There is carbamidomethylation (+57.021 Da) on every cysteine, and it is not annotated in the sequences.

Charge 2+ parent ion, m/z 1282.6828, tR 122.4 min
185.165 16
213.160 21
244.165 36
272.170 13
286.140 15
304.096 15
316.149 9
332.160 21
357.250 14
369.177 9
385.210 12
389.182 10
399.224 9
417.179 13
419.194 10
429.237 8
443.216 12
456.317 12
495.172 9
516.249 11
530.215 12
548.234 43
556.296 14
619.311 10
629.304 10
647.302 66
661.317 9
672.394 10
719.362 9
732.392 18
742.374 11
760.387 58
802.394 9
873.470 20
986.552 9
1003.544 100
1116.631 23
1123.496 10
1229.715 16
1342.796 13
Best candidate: IVMDGLTYDDVLLIPAYSEVLPK
ID confidence: high, 99%
Modifications: none
Matched intensity: 68%
Backbone bonds with an ion: 11 of 22
Measured neutral mass: 2563.351 Da
Stretches of unproven order: I1-V2, M3-G5, L6-D10, P15-Y17, S18-E19, P22-K23
Peak labels:
  185.165 a2
  213.160 b2
  244.165 y2
  286.140 internal-DGL
  304.096 internal-MDG
  316.149 internal-SEV
  332.160 internal-PAY
  357.250 y3
  417.179 internal-MDGL
  419.194 internal-PAYS
  429.237 internal-SEVL
  443.216 internal-DDVL
  456.317 y4
  495.172 internal-TYDD
  516.249 b5
  548.234 internal-PAYSE
  647.302 internal-PAYSEV
  672.394 y6
  1003.544 y9
  1116.631 y10
  1123.496 b10
  1229.715 y11
  1342.796 y12

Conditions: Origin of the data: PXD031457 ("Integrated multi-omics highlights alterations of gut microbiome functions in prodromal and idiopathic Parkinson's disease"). Multi-omics study (metagenomics, metatranscriptomics, metabolomics and metaproteomics) of fecal microbiomes from people with Parkinson's disease, people with idiopathic REM sleep behaviour disorder (a prodrome of Parkinson's disease) and healthy controls. These runs are label-free metaproteomics of stool samples, aimed at functional differences of the gut microbiome between the groups. Experimental condition: organism: human gut metagenome; material: feces. The protein sample was treated with trypsin for digestion. These spectra were measured on Q Exactive HF.